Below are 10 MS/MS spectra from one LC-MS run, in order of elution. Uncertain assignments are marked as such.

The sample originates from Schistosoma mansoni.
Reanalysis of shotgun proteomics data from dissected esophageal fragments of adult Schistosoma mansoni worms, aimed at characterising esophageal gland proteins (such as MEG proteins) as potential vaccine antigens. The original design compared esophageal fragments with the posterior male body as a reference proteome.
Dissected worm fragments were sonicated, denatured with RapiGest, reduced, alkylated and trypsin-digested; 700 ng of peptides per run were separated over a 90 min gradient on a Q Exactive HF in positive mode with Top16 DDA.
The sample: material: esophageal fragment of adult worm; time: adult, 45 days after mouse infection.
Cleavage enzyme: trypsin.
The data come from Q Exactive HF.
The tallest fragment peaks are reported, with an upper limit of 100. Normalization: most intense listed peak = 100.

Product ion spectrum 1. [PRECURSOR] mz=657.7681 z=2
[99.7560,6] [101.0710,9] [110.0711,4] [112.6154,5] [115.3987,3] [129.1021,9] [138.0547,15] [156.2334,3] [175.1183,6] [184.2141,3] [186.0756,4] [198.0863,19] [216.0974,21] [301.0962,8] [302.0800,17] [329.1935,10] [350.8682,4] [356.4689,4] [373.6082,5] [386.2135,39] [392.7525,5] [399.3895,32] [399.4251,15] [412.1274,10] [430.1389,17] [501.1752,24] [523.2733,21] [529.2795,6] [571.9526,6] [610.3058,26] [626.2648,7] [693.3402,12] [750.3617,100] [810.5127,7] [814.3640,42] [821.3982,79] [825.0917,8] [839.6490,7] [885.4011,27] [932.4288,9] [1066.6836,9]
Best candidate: C(pyrocam)ASQAGM(ox)SHGGPR
Certainty: more likely than not, 70%
Could also be: none in contention
Marked peaks: 175.1183 [y1+] | 329.1935 [y3+] | 386.2135 [y4+] | 523.2733 [y5+] | 610.3058 [y6+] | 814.3640 [y8+] | 885.4011 [y9+] | 302.0800 [b3+] | 430.1389 [b4+] | 501.1752 [b5+] | 693.3402 [y7-CH4SO+] | 750.3617 [y8-CH4SO+] | 821.3982 [y9-CH4SO+] | 412.1274 [b4-H2O+] | 101.0710 [immonium Q] | 110.0711 [immonium H]

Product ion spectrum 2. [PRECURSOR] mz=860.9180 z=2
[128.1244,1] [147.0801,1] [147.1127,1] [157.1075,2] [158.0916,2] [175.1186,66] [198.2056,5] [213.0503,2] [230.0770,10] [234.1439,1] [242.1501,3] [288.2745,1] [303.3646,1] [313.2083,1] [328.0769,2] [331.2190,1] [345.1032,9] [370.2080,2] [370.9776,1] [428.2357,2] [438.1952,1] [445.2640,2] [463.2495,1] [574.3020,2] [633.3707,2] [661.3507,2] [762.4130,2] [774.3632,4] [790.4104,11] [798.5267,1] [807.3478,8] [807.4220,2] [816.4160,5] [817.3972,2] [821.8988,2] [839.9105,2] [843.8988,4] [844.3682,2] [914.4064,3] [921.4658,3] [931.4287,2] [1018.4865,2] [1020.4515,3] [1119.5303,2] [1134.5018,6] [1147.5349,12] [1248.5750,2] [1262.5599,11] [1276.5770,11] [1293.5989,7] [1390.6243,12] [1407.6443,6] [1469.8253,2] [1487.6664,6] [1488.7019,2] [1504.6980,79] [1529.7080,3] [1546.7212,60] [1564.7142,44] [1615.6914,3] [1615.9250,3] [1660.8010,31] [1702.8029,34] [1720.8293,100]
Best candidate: LQQIGVENNEENRR with a sodium ion in place of a proton (+21.982 Da) (unlocalised)
Certainty: highly likely, 90%
Could also be: none in contention
Marked peaks: 175.1186 [y1+] | 331.2190 [y2+] | 445.2640 [y3+] | 574.3020 [y4+] | 817.3972 [y6+] | 931.4287 [y7+] | 242.1501 [b2+] | 370.2080 [b3+] | 790.4104 [b7+] | 1018.4865 [b9+] | 1147.5349 [b10+] | 1276.5770 [b11+] | 1390.6243 [b12+] | 1546.7212 [b13+] | 157.1075 [y1-H2O+] | 158.0916 [y1-NH3+] | 313.2083 [y2-H2O+] | 428.2357 [y3-NH3+] | 914.4064 [y7-NH3+] | 1529.7080 [b13-NH3+] | 762.4130 [a7+] | 1248.5750 [a11+] | 1720.8293 [precursor+]

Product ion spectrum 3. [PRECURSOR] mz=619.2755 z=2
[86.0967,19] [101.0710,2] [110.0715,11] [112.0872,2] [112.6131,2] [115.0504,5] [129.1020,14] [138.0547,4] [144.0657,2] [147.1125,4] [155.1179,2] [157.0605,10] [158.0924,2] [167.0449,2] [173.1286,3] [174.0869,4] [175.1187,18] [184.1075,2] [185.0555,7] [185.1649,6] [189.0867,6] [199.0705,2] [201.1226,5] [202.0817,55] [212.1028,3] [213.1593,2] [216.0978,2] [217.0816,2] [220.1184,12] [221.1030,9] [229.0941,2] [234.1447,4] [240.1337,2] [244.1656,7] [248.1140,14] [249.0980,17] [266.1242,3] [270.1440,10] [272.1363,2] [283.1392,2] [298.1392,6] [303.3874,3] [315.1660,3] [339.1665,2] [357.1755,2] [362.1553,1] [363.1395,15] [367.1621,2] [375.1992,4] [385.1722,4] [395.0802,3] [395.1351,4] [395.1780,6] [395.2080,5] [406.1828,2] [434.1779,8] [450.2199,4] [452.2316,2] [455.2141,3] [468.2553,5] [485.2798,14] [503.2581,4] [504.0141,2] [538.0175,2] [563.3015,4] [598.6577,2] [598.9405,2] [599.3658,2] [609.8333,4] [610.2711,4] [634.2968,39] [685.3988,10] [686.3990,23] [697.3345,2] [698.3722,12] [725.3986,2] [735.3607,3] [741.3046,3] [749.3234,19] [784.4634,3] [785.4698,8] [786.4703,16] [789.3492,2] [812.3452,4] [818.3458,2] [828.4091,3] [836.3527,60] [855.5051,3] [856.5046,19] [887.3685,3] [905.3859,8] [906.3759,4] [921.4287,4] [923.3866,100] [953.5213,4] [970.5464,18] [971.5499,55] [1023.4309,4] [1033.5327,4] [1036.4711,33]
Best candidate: SNLSSDMQAER
Certainty: almost certain, 99%
Could also be: none in contention
Cleavages seen: 8 of 10
Termini: one end was not made by the enzyme
Marked peaks: 175.1187 [y1+] | 375.1992 [y3+] | 503.2581 [y4+] | 634.2968 [y5+] | 749.3234 [y6+] | 836.3527 [y7+] | 923.3866 [y8+] | 1036.4711 [y9+] | 202.0817 [b2+] | 315.1660 [b3+] | 158.0924 [y1-NH3+] | 818.3458 [y7-H2O+] | 185.0555 [b2-NH3+] | 298.1392 [b3-NH3+] | 385.1722 [b4-NH3+] | 174.0869 [a2+] | 610.2711 [precursor-H2O++] | 173.1286 [int. LS-CO] | 201.1226 [int. LS] | 86.0967 [immonium L/I] | 101.0710 [immonium Q] | 112.0872 [immonium R-NH3]

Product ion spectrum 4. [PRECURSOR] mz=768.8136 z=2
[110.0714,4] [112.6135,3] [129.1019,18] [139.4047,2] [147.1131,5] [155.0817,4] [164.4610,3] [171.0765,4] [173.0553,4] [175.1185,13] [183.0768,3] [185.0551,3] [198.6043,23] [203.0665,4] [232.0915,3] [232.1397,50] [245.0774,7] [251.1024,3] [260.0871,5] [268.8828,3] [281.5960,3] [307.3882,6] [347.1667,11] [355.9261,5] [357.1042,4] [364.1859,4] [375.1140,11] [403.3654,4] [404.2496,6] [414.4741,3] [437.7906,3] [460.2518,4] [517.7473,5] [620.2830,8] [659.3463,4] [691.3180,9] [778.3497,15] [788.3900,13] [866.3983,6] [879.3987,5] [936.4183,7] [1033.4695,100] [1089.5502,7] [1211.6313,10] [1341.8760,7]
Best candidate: DGSDEPGTSAC(cam)LN(deam)GR
Certainty: almost certain, 99%
Could also be: none in contention
Cleavages seen: 13 of 14
Marked peaks: 175.1185 [y1+] | 232.1397 [y2+] | 347.1667 [y3+] | 460.2518 [y4+] | 620.2830 [y5+] | 691.3180 [y6+] | 778.3497 [y7+] | 879.3987 [y8+] | 936.4183 [y9+] | 1033.4695 [y10+] | 173.0553 [b2+] | 260.0871 [b3+] | 375.1140 [b4+] | 357.1042 [b4-H2O+] | 232.0915 [a3+] | 155.0817 [int. PG] | 185.0551 [int. SD-H2O] | 203.0665 [int. SD] | 245.0774 [int. DE]

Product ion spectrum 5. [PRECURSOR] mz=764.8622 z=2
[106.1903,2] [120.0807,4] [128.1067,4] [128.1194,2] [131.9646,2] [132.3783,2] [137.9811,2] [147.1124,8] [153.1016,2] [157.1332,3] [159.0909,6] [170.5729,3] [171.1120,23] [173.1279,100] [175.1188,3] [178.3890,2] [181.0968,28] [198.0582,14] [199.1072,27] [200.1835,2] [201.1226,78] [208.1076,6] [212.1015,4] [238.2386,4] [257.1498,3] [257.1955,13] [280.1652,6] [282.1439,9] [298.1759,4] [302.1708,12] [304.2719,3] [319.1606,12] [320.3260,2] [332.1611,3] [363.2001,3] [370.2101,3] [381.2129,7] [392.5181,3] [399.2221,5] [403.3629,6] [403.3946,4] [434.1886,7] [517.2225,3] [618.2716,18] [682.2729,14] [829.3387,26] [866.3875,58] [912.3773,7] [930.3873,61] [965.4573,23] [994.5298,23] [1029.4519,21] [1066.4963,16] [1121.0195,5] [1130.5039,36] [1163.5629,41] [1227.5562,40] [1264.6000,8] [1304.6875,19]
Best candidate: TVTPTVTFTM(ox)DGDK
Certainty: almost certain, 99%
Could also be: none in contention
Cleavages seen: 10 of 13
Termini: one end was not made by the enzyme
Marked peaks: 147.1124 [y1+] | 319.1606 [y3+] | 434.1886 [y4+] | 682.2729 [y6+] | 829.3387 [y7+] | 930.3873 [y8+] | 1029.4519 [y9+] | 1130.5039 [y10+] | 1227.5562 [y11+] | 201.1226 [b2+] | 302.1708 [b3+] | 399.2221 [b4+] | 517.2225 [y5-CH4SO+] | 618.2716 [y6-CH4SO+] | 866.3875 [y8-CH4SO+] | 912.3773 [y8-H2O+] | 965.4573 [y9-CH4SO+] | 1163.5629 [y11-CH4SO+] | 1264.6000 [y12-CH4SO+] | 381.2129 [b4-H2O+] | 173.1279 [a2+] | 171.1120 [int. TP-CO] | 181.0968 [int. TP-H2O] | 199.1072 [int. TP] | 280.1652 [int. VTP-H2O] | 298.1759 [int. VTP] | 120.0807 [immonium F]

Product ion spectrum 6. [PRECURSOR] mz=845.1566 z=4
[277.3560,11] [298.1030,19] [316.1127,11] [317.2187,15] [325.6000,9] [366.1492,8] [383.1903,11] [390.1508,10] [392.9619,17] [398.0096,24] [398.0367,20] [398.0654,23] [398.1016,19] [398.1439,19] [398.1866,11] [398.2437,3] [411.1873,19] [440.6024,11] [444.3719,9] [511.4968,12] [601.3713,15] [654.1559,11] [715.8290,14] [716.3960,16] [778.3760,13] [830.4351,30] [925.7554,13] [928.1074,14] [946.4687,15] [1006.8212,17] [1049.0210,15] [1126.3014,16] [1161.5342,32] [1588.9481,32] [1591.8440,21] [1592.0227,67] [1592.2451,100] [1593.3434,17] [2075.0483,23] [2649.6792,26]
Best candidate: EADLLSPTQIHQEQHSTTSLSEDNN(deam)GNIGLK
Certainty: about even, 60%
Could also be: none in contention
Marked peaks: 317.2187 [y3+] | 601.3713 [y6+] | 716.3960 [y7+] | 830.4351 [y8+] | 1161.5342 [y11+] | 316.1127 [b3+] | 298.1030 [b3-H2O+] | 411.1873 [b4-H2O+]

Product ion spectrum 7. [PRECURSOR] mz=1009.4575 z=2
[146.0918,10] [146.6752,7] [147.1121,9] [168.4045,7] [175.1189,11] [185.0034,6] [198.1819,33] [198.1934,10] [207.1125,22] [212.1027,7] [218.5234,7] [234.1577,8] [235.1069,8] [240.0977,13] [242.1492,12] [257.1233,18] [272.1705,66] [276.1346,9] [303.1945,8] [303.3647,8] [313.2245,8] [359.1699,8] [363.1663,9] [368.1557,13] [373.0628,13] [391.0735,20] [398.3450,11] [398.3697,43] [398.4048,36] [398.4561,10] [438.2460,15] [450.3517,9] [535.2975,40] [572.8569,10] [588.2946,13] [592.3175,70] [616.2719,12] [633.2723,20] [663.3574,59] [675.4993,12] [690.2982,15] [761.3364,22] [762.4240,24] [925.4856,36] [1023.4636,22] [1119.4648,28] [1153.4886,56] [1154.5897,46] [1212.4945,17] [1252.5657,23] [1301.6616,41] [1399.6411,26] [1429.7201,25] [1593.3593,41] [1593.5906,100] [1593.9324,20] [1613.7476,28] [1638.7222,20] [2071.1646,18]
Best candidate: SFQQQFTQYVAGPPS(ph)PR
Certainty: almost certain, 99%
Could also be: none in contention
Cleavages seen: 10 of 16
Marked peaks: 175.1189 [y1+] | 272.1705 [y2+] | 633.2723 [y5+] | 690.2982 [y6+] | 761.3364 [y7+] | 1023.4636 [y9+] | 1252.5657 [y11+] | 1399.6411 [y12+] | 235.1069 [b2+] | 363.1663 [b3+] | 438.2460 [y4-H3PO4+] | 535.2975 [y5-H3PO4+] | 592.3175 [y6-H3PO4+] | 663.3574 [y7-H3PO4+] | 762.4240 [y8-H3PO4+] | 925.4856 [y9-H3PO4+] | 1154.5897 [y11-H3PO4+] | 1301.6616 [y12-H3PO4+] | 1429.7201 [y13-H3PO4+] | 1638.7222 [y14-NH3+] | 207.1125 [a2+] | 257.1233 [int. QQ] | 276.1346 [int. FQ]

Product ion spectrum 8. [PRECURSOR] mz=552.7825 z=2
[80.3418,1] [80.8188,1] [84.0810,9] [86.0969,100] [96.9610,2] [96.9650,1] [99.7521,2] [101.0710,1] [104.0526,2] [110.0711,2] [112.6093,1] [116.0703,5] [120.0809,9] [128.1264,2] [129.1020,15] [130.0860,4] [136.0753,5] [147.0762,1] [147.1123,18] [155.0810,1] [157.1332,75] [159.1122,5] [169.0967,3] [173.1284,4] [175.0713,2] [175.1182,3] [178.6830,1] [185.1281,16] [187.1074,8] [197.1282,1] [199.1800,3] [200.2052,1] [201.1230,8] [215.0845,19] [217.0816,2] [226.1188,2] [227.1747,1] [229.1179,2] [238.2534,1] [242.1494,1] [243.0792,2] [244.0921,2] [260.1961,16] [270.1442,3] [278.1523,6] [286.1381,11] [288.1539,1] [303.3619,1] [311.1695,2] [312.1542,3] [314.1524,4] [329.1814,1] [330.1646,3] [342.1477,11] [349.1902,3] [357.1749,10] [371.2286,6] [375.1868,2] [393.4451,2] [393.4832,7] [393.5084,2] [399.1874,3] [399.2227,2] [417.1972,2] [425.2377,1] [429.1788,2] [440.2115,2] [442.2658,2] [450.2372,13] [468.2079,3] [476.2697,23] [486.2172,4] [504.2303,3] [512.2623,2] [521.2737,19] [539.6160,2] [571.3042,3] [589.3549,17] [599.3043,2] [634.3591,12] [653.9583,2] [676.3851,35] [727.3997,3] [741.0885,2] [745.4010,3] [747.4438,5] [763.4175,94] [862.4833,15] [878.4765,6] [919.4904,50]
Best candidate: C(pyrocam)VVSSISELK
Certainty: more likely than not, 75%
Could also be: none in contention
Marked peaks: 147.1123 [y1+] | 260.1961 [y2+] | 476.2697 [y4+] | 589.3549 [y5+] | 676.3851 [y6+] | 763.4175 [y7+] | 862.4833 [y8+] | 243.0792 [b2+] | 342.1477 [b3+] | 429.1788 [b4+] | 129.1020 [y1-H2O+] | 130.0860 [y1-NH3+] | 371.2286 [y3-H2O+] | 745.4010 [y7-H2O+] | 215.0845 [a2+] | 314.1524 [a3+] | 147.0762 [int. SS-CO] | 159.1122 [int. VS-CO] | 169.0967 [int. VS-H2O] | 173.1284 [int. SI-CO] | 175.0713 [int. SS] | 187.1074 [int. VS] | 201.1230 [int. SI] | 217.0816 [int. SE] | 270.1442 [int. SSI-H2O] | 288.1539 [int. SSI] | 312.1542 [int. ISE-H2O] | 330.1646 [int. ISE] | 375.1868 [int. SSIS] | 417.1972 [int. SISE] | 84.0810 [immonium K-NH3] | 86.0969 [immonium L/I]

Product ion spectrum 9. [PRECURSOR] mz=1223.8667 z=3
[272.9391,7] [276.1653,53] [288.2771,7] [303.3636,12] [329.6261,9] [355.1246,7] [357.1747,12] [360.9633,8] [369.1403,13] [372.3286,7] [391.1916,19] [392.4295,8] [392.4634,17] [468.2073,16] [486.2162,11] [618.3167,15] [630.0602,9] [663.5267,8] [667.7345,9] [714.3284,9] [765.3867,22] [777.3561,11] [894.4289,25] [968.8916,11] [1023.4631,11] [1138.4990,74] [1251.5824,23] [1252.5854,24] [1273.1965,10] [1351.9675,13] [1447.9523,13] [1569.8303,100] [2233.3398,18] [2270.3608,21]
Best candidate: EQ(deam)QVVELNEENYQDEGEQQQLDEEFNLDTR
Certainty: about even, 50%
Could also be: EQQ(deam)VVELNEENYQDEGEQQQLDEEFNLDTR (about even, 40%)
Marked peaks for the leading candidate: 276.1653 [y2+] | 391.1916 [y3+] | 618.3167 [y5+] | 765.3867 [y6+] | 894.4289 [y7+] | 1023.4631 [y8+] | 1138.4990 [y9+] | 1251.5824 [y10+] | 486.2162 [b4+] | 714.3284 [b6+] | 369.1403 [b3-H2O+] | 468.2073 [b4-H2O+] | 357.1747 [int. Q(deam)QV] | 1252.5854 [y10+ iso1]

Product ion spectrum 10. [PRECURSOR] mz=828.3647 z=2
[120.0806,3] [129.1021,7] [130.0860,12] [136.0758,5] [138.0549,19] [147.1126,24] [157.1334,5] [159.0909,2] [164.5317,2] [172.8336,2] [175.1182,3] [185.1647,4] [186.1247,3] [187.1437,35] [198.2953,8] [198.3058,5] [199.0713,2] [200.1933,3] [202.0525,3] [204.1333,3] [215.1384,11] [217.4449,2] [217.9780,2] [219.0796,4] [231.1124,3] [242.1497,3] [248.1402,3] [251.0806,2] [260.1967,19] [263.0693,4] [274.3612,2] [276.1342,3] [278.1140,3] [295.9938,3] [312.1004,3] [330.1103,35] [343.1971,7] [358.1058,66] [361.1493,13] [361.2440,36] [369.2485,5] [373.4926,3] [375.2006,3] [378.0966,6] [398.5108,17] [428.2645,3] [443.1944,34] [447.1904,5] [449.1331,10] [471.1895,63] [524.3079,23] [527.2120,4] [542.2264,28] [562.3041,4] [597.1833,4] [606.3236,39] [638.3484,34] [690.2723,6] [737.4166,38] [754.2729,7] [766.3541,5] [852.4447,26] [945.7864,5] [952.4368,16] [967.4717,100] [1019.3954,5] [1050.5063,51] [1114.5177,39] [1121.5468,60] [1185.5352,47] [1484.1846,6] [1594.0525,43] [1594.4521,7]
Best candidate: C(pyrocam)DVLAM(ox)DDVNYTIK
Certainty: more likely than not, 70%
Could also be: none in contention
Marked peaks: 147.1126 [y1+] | 260.1967 [y2+] | 361.2440 [y3+] | 524.3079 [y4+] | 638.3484 [y5+] | 737.4166 [y6+] | 852.4447 [y7+] | 967.4717 [y8+] | 1185.5352 [y10+] | 358.1058 [b3+] | 471.1895 [b4+] | 542.2264 [b5+] | 129.1021 [y1-H2O+] | 130.0860 [y1-NH3+] | 1050.5063 [y9-CH4SO+] | 1121.5468 [y10-CH4SO+] | 330.1103 [a3+] | 443.1944 [a4+] | 187.1437 [int. TI-CO] | 215.1384 [int. TI] | 219.0796 [int. AM(ox)] | 263.0693 [int. M(ox)D] | 278.1140 [int. NY] | 378.0966 [int. M(ox)DD] | 447.1904 [int. LAM(ox)D] | 449.1331 [int. AM(ox)DD] | 136.0758 [immonium Y]